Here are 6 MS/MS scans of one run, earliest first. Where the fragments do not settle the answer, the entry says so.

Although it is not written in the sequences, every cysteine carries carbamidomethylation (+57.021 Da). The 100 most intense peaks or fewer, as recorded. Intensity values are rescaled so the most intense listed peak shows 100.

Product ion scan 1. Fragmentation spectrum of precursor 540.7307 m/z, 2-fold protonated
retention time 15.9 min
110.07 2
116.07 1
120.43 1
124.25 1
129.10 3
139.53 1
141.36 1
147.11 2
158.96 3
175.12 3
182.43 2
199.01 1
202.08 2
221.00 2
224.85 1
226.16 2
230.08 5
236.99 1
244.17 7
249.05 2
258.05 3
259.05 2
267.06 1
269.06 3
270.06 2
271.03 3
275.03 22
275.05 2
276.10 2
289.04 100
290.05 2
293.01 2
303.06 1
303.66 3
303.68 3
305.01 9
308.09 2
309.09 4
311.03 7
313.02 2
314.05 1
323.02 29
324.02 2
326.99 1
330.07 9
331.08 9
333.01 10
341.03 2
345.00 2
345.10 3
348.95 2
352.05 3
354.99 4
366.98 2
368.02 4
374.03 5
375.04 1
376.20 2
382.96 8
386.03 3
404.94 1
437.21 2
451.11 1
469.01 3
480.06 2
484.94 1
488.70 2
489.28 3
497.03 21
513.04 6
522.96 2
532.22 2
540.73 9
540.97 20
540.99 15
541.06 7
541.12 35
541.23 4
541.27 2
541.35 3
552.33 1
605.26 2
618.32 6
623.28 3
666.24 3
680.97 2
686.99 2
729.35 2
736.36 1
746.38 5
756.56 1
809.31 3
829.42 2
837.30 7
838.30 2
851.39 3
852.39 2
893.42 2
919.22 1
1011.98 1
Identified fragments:
ion	m/z
y1-H2O	129.10
y1	147.11
a2	202.08
y2-H2O	226.16
b2	230.08
y2	244.17
b3	345.10
p-NH3 2+	532.22
p 2+	540.73
y6-H2O	605.26
y6	623.28
b6	666.24
y7	736.36
a8	809.31
b8	837.30
b8 isotope	838.30
y8	851.39
y8 isotope	852.39
What it could be:
* NDDIADGNPK with a sodium ion in place of a proton (+21.982 Da) (unlocalised) [0.40]
Observed mass: 1079.447 Da

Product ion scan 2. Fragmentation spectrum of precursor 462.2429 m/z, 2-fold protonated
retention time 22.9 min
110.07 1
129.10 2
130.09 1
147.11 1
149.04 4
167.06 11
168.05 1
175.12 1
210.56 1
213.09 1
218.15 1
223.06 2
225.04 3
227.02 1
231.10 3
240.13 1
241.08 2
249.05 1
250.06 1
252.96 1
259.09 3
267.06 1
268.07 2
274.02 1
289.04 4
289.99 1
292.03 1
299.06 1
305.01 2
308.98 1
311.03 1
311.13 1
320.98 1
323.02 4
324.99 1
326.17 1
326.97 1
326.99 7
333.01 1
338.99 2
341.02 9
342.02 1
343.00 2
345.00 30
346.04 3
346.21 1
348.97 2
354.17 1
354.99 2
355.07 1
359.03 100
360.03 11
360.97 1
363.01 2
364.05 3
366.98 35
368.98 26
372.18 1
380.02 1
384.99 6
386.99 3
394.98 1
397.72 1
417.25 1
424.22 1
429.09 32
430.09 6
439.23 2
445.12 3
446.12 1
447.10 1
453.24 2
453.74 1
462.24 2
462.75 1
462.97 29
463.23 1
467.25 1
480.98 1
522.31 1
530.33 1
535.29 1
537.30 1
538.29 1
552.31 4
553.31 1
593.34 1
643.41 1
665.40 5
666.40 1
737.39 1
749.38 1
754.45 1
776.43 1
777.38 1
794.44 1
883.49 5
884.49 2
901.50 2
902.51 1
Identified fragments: no assignments
What it could be: unassigned
Observed mass: 922.471 Da

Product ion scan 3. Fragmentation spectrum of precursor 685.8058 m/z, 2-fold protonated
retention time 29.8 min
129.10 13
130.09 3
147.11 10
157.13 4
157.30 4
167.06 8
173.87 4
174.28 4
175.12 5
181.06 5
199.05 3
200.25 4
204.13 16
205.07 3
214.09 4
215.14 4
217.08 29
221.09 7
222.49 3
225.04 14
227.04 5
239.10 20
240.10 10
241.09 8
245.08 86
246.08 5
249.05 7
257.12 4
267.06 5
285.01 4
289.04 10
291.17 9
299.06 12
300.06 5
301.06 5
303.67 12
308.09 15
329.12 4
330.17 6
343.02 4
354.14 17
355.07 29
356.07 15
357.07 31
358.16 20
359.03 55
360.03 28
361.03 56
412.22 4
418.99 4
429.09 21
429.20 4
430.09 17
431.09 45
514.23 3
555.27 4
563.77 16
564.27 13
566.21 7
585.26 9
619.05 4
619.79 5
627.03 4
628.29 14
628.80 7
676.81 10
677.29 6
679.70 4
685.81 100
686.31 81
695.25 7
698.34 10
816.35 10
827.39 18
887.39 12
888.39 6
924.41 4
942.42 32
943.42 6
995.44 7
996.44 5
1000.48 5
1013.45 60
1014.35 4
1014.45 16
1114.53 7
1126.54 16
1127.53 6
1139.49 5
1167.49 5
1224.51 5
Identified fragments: no assignments
What it could be: unassigned
Observed mass: 1369.597 Da

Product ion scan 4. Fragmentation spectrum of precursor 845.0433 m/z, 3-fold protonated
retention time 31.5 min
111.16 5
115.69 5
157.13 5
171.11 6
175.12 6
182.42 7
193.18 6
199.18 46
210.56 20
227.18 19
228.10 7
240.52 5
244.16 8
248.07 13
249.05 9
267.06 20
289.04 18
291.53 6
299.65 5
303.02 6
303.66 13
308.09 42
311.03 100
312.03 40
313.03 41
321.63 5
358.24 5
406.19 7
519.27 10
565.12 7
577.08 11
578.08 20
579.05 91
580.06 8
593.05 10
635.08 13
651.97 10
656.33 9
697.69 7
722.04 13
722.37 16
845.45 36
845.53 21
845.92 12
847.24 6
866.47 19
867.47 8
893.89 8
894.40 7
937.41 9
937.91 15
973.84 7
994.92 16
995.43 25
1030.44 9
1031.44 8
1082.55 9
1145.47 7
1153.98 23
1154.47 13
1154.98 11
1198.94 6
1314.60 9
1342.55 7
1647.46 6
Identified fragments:
ion	m/z
y1	175.12
a2	199.18
b2	227.18
y3	406.19
y4	519.27
y5	656.33
y7	866.47
y7 isotope	867.47
y15 2+	893.89
y15 2+ isotope	894.40
y16 2+	937.41
y16 2+ isotope	937.91
y17 2+	994.92
y17 2+ isotope	995.43
y18 2+	1030.44
y20-NH3 2+	1145.47
y20 2+	1153.98
y20 2+ isotope	1154.47
y20 2+ 2nd isotope	1154.98
What it could be:
* IISCAN[+0.9840]STENEEGCTPLHLACR [0.80]
* IISCANSTEN[+0.9840]EEGCTPLHLACR [0.05]
The fragments leave the site open.
Observed mass: 2532.108 Da

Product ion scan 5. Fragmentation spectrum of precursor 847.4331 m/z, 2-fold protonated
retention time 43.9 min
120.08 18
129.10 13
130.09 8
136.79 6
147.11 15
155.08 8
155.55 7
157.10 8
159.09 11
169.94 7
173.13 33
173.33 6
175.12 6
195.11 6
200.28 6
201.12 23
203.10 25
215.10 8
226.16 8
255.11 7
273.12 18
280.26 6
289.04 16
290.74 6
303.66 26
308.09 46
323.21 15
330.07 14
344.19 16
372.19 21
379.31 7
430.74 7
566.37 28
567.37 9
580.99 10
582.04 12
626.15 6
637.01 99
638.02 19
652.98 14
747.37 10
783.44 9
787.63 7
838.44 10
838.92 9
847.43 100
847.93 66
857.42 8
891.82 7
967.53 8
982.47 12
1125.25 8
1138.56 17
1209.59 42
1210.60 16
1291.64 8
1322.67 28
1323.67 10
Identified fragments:
ion	m/z
y1-H2O	129.10
y1-NH3	130.09
y1	147.11
immonium W	159.09
b3-H2O	255.11
b3	273.12
a4	344.19
b4	372.19
p-H2O 2+	838.44
p-NH3 2+	838.92
p 2+	847.43
p 2+ isotope	847.93
y8	982.47
y10	1138.56
y11	1209.59
y11 isotope	1210.60
b12	1291.64
y12	1322.67
y12 isotope	1323.67
What it could be:
* GTNVIAGVWLEEAGQK with a sodium ion in place of a proton (+21.982 Da) (unlocalised) [0.40]
Observed mass: 1692.852 Da

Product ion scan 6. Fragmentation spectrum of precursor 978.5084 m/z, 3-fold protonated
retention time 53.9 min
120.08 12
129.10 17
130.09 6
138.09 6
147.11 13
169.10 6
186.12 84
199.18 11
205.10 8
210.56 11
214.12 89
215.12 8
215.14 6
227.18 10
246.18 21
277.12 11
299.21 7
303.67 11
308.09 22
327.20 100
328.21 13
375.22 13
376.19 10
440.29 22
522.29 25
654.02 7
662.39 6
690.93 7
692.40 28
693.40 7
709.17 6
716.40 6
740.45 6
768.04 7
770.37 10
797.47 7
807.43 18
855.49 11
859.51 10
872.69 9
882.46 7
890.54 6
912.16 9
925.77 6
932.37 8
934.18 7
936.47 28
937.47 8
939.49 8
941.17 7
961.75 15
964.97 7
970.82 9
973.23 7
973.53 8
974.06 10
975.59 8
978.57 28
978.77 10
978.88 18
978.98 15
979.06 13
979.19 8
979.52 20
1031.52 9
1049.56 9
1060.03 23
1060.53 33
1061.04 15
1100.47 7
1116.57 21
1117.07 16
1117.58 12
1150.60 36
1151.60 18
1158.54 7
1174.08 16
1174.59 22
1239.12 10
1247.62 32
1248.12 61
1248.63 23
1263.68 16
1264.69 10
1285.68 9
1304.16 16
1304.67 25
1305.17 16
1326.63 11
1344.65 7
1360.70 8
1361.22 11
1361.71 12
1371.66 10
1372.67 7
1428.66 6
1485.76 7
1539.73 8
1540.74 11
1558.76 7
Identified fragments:
ion	m/z
immonium F	120.08
y1-H2O	129.10
y1-NH3	130.09
y1	147.11
a2	186.12
internal-LI-CO	199.18
b2	214.12
b2 isotope	215.12
internal-LT	215.14
internal-LI	227.18
y2	246.18
internal-FE	277.12
a3	299.21
b3	327.20
b3 isotope	328.21
y3	375.22
internal-IFD	376.19
b4	440.29
y4	522.29
y6	692.40
y7	807.43
y8	936.47
y8 isotope	937.47
y19 2+	1031.52
y9	1049.56
y20 2+	1060.03
y20 2+ isotope	1060.53
y20 2+ 2nd isotope	1061.04
y21 2+	1116.57
y21 2+ isotope	1117.07
y21 2+ 2nd isotope	1117.58
y10	1150.60
y10 isotope	1151.60
y22 2+	1174.08
y22 2+ isotope	1174.59
y23-NH3 2+	1239.12
y23 2+	1247.62
y23 2+ isotope	1248.12
y23 2+ 2nd isotope	1248.63
y11	1263.68
y11 isotope	1264.69
y24 2+	1304.16
y24 2+ isotope	1304.67
y24 2+ 2nd isotope	1305.17
y25 2+	1360.70
y25 2+ isotope	1361.22
y25 2+ 2nd isotope	1361.71
b13	1371.66
b15-H2O	1539.73
b15-NH3	1540.74
What it could be:
* NVLIFDLGGGTFDVSILTIEDGIFEVK and a sodium ion in place of a proton (+21.982 Da), position not fixed by the fragments [0.90]
Observed mass: 2932.503 Da

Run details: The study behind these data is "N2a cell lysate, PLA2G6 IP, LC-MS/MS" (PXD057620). The sample analysed here came from Mus musculus. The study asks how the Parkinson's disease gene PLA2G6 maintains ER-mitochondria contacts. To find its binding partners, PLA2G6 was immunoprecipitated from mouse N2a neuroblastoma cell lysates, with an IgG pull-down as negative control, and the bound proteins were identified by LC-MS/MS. Experimental condition: strain: N2a; material: cell lysate; treatment: PLA2G6 antibody pull-down; medium: DMEM with 10% fetal bovine serum; extract: co-immunoprecipitation, in-gel trypsin digest. Proteolysis: trypsin. Fragmentation by HCD; spectra measured on Q Exactive.